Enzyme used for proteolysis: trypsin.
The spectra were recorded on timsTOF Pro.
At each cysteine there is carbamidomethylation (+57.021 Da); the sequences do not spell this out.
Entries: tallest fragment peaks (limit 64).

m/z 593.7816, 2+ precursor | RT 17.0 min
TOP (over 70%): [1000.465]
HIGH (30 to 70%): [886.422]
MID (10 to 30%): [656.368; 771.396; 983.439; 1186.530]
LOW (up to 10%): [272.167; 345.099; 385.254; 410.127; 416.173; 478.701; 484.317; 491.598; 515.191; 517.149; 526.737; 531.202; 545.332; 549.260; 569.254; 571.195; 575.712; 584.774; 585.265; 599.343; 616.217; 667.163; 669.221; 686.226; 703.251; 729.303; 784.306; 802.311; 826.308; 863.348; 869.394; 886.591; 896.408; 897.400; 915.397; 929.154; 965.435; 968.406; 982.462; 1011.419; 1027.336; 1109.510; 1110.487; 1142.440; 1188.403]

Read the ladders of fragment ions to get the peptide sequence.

Neutral precursor mass: 1185.549 Da, from m/z 593.7816 at charge 2+.

The y ions, taken from the C-terminus, build up from water plus a proton (19.018):
y2 272.167: +253.149 = perhaps P + R (order unknown)
y3 385.254: +113.087 = L/I
y4 484.317: +99.063 = V
y5 599.343: +115.026 = D
y6 656.368: +57.025 = G
y7 771.396: +115.028 = D
y8 886.422: +115.026 = D
y9 1000.465: +114.043 = N
How far from the last y ion to MH+? 186.09 = perhaps W, or S + V (order unknown)

The b ions, taken from the N-terminus, build up from a proton (1.007):
b? 416.173: +415.166 = a gap, not read here
b? 531.202: +115.029 = D
b? 703.251: +172.049 = perhaps D + G (order unknown)
b? 802.311: +99.060 = V
b? 915.397: +113.086 = L/I
What is left from the last b ion to MH+ less water: 253.15 = perhaps P + R (order unknown)

Result: <186.09>NDDGDVL<253.149>, incomplete where a mass is shown. I and L are not distinguished.

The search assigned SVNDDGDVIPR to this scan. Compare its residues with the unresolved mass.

The gap of 186.09 is SV, calculated 186.100.
The gap of 253.149 is PR, calculated 253.154.
The whole peptide comes to 1185.563 Da, against 1185.549 measured.

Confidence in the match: high
Fragment matches: 272.167 y(2), 345.099 internal-NDD, 385.254 y(3), 416.173 b(4), 484.317 y(4), 531.202 b(5), 571.195 b(6)-NH3, 584.774 precursor-H2O++, 585.265 precursor-NH3++, 599.343 y(5), 656.368 y(6), 686.226 b(7)-NH3, 703.251 b(7), 771.396 y(7), 784.306 b(8)-H2O, 802.311 b(8), 869.394 y(8)-NH3, 886.422 y(8), 897.400 b(9)-H2O, 915.397 b(9), 982.462 y(9)-H2O, 983.439 y(9)-NH3, 1000.465 y(9)